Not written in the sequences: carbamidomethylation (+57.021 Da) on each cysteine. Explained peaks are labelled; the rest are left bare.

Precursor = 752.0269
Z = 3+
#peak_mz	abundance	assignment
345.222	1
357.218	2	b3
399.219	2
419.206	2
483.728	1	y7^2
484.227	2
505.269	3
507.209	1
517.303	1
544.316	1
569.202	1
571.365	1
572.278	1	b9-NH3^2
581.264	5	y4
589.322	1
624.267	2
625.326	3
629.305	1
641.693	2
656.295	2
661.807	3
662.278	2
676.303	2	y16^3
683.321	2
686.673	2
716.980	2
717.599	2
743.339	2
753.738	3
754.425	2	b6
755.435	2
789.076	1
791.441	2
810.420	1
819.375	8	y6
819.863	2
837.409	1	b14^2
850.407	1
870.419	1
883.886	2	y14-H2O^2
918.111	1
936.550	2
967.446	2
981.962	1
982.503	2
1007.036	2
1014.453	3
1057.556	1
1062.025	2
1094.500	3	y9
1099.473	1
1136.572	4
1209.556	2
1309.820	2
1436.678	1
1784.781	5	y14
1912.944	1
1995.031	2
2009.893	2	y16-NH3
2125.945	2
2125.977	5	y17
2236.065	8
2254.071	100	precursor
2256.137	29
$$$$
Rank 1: KVELFHYQDGAFHTEYNR, probability 0.90
Mods: none; Elemental formula: C103H144N28O30; Precursor error: -0.6 ppm; Matched intensity: 53%; Cleavages seen: 9 of 17; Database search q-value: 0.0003; Protein's organism: Homo sapiens; Observed mass: 2253.059 Da

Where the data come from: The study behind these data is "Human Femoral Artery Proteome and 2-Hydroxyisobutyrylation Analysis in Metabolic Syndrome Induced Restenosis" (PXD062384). The biological material was derived from Homo sapiens. Digest: trypsin. The spectra were recorded on timsTOF Pro. The software merged each recognised isotope cluster into one peak at charge 1.